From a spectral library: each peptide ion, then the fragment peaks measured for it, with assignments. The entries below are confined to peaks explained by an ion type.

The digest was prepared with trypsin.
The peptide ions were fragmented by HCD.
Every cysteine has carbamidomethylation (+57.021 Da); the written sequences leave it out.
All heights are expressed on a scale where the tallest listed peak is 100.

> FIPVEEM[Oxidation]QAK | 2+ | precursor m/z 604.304
* [147.1121, 13] = y1
* [169.1332, 82] = int. PV-CO
* [197.1280, 35] = int. PV
* [218.1488, 9] = y2
* [229.1178, 3] = int. VE
* [233.1643, 100] = a2
* [261.1590, 14] = b2
* [276.1004, 3] = int. M[Oxidation]Q
* [326.1703, 14] = int. PVE
* [328.1975, 3] = y3-H2O
* [329.1823, 4] = y3-NH3
* [346.2069, 7] = y3
* [429.2447, 7] = y4-CH4SO
* [442.2268, 27] = y8-CH4SO 2+
* [455.2136, 4] = int. PVEE
* [474.2278, 82] = y8 2+
* [493.2403, 14] = y4
* [558.2880, 4] = y5-CH4SO
* [622.2863, 18] = y5
* [687.3293, 38] = y6-CH4SO
* [730.3094, 12] = int. PVEEM[Oxidation]Q
* [733.3176, 9] = y6-H2O
* [751.3271, 86] = y6
* [786.3954, 23] = y7-CH4SO
* [850.3928, 44] = y7
* [883.4487, 59] = y8-CH4SO
* [947.4485, 66] = y8
Estimated confidence: secure

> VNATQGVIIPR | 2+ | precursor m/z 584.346
* [158.0919, 8] = y1-NH3
* [173.0918, 3] = int. AT
* [175.1192, 15] = y1
* [186.0872, 12] = int. NA
* [186.1231, 7] = a2
* [197.0915, 19] = b2-NH3
* [214.1183, 64] = b2
* [230.1132, 8] = int. TQ
* [255.1449, 16] = y2-NH3
* [267.1451, 4] = b3-H2O
* [268.1272, 3] = b3-NH3
* [269.1253, 12] = int. NAT-H2O
* [270.1808, 3] = int. GVI
* [272.1711, 55] = y2
* [285.1549, 27] = b3
* [287.1354, 7] = int. NAT
* [358.2097, 3] = a4
* [368.1908, 9] = b4-H2O
* [368.2328, 3] = y3-NH3
* [369.1772, 4] = b4-NH3
* [385.2566, 21] = y3
* [386.2046, 9] = b4
* [433.2678, 3] = y8-H2O 2+
* [498.3396, 41] = y4
* [553.2717, 3] = b6-H2O
* [571.2828, 3] = b6
* [597.4062, 19] = y5
* [654.4283, 100] = y6
* [765.4598, 19] = y7-NH3
* [782.4899, 65] = y7
* [883.5339, 58] = y8
* [936.5662, 3] = y9-H2O
* [954.5715, 58] = y9
* [1068.6239, 16] = y10
Estimated confidence: secure

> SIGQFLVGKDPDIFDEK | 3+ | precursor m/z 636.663
* [147.1126, 2] = y1
* [173.1286, 100] = a2
* [186.0874, 18] = int. GQ
* [186.1235, 5] = int. GK
* [201.1232, 13] = b2
* [213.0863, 2] = int. DP
* [233.1646, 6] = int. FL-CO
* [240.1335, 2] = b3-H2O
* [258.1453, 11] = b3
* [261.1596, 8] = int. FL
* [276.1564, 9] = y2
* [328.1147, 2] = int. DPD
* [333.1552, 25] = int. GQF
* [391.1843, 7] = y3
* [400.2186, 3] = int. VGKD
* [446.2407, 7] = int. IGQF
* [538.2496, 8] = y4
* [582.2817, 2] = y10 2+
* [631.8118, 4] = y11 2+
* [651.3341, 10] = y5
* [688.3545, 2] = y12 2+
* [688.8614, 2] = y12 2+ M+1
* [761.8962, 5] = y13 2+
* [766.3542, 3] = y6
* [845.4357, 9] = y15-H2O 2+
* [854.4318, 18] = y15 2+
* [863.4154, 31] = y7
* [978.4436, 9] = y8
* [1106.5472, 5] = y9
* [1145.5488, 2] = y10-H2O
* [1163.5581, 20] = y10
* [1375.7083, 2] = y12
Estimated confidence: secure

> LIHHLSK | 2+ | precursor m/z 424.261
* [147.1124, 34] = y1
* [199.1806, 100] = a2
* [216.1336, 7] = y2-H2O
* [227.1747, 11] = b2
* [234.1450, 13] = y2
* [247.1319, 6] = int. HH-CO
* [251.1505, 50] = b4 2+
* [275.1242, 66] = int. HH
* [311.1785, 52] = y5 2+
* [320.1743, 6] = int. HLS-H2O
* [338.1825, 42] = int. HLS
* [346.2227, 7] = b3-H2O
* [347.2293, 26] = y3
* [364.2337, 29] = b3
* [367.7185, 27] = y6 2+
* [388.2080, 32] = int. IHH
* [466.2791, 12] = y4-H2O
* [473.2993, 11] = a4
* [475.2384, 22] = int. HHLS
* [484.2887, 58] = y4
* [501.2919, 22] = b4
* [603.3383, 12] = y5-H2O
* [621.3468, 97] = y5
Estimated confidence: secure